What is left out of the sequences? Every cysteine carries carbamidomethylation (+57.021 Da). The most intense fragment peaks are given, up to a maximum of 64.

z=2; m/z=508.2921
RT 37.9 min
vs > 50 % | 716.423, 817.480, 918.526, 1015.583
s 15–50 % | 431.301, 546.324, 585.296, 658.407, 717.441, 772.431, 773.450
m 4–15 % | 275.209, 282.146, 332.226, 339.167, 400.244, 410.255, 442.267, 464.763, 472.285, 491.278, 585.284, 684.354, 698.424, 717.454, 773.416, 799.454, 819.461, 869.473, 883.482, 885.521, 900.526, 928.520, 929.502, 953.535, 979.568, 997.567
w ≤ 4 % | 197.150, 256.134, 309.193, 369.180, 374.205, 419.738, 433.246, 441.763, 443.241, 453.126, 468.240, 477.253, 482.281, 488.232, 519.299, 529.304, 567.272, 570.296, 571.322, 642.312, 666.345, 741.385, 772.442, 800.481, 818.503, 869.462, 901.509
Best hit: PTTGIDVGKK
Certainty: 0.99
PTMs: none | Theoretical neutral mass: 1014.5710 Da | Intensity explained: 64% | Bonds covered: 8 of 9 | Measured neutral mass: 1014.570 Da | Termini: one end was not made by the enzyme
Marked peaks:
y2	275.21
b3-H2O	282.15
y3	332.23
b4-H2O	339.17
y8-H2O++	400.24
y4	431.30
y5-NH3	529.30
y5	546.32
b6-H2O	567.27
b6	585.28
b7-H2O	666.35
b7	684.35
y7-H2O	698.42
y7	716.42
b8	741.39
y8-H2O	799.45
y8	817.48
b9	869.47
y9-H2O	900.53
y9-NH3	901.51
y9	918.53
p	1015.58

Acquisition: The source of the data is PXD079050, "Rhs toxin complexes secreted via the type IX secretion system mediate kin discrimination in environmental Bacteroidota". The biological material was derived from Chryseobacterium nematophagum. Recorded for this sample: material: culture supernatant (secreted proteins); genotype: wild type; time: overnight culture; extract: TCA precipitation. Peptides were generated by digestion with trypsin. MS used: timsTOF HT.